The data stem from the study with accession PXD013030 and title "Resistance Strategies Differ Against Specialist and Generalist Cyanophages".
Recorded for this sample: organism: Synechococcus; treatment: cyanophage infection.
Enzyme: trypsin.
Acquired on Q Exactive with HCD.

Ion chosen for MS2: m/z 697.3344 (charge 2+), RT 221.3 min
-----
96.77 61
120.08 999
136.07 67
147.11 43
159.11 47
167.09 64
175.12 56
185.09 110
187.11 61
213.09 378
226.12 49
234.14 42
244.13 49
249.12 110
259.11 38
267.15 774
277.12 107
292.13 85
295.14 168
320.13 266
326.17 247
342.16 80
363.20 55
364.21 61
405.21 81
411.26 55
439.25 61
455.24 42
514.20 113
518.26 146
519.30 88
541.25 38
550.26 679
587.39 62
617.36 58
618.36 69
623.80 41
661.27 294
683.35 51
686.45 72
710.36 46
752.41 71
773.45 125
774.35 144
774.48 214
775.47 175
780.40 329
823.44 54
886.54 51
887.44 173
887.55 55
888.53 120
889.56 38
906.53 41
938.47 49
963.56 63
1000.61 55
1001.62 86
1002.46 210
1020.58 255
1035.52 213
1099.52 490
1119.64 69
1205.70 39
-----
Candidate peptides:
1. FFPDLLFH(+57.02)PM(+15.99)G - fairly high, 85%
2. FFPDLLFH(+57.02)P(+15.99)MG - very low, 5%
Positional isomers that this scan does not fully resolve.
Modified residues: carbamidomethylation on H8 and oxidation on M10
Calculated mass: 1392.6536 Da
Precursor error: +0.4 ppm
Intensity explained: 67%
Bond coverage: 8 of 10
Observed mass: 1392.654 Da
Order not shown by the fragments: P9-G11
Assigned peaks (top candidate):
-----
96.77 61 [?]
120.08 999 [F immonium]
136.07 67 [?]
147.11 43 [?]
159.11 47 [?]
167.09 64 [?]
175.12 56 [?]
185.09 110 [PD-CO internal]
187.11 61 [?]
213.09 378 [PD internal]
226.12 49 [?]
234.14 42 [?]
244.13 49 [?]
249.12 110 [?]
259.11 38 [?]
267.15 774 [a2]
277.12 107 [?]
292.13 85 [?]
295.14 168 [b2]
320.13 266 [y3]
326.17 247 [PDL internal]
342.16 80 [FH(+57.02) internal]
363.20 55 [?]
364.21 61 [?]
405.21 81 [?]
411.26 55 [?]
439.25 61 [PDLL internal]
455.24 42 [LFH(+57.02) internal]
514.20 113 [y4]
518.26 146 [y9-CH4SO++]
519.30 88 [?]
541.25 38 [y9-H2O++]
550.26 679 [y9++]
587.39 62 [?]
617.36 58 [?]
618.36 69 [?]
623.80 41 [y10++]
661.27 294 [y5]
683.35 51 [?]
686.45 72 [?]
710.36 46 [y6-CH4SO]
752.41 71 [?]
773.45 125 [?]
774.35 144 [y6]
774.48 214 [?]
775.47 175 [?]
780.40 329 [PDLLFH(+57.02) internal]
823.44 54 [y7-CH4SO]
886.54 51 [?]
887.44 173 [y7]
887.55 55 [?]
888.53 120 [?]
889.56 38 [?]
906.53 41 [?]
938.47 49 [y8-CH4SO]
963.56 63 [?]
1000.61 55 [?]
1001.62 86 [?]
1002.46 210 [y8]
1020.58 255 [?]
1035.52 213 [y9-CH4SO]
1099.52 490 [y9]
1119.64 69 [?]
1205.70 39 [?]
-----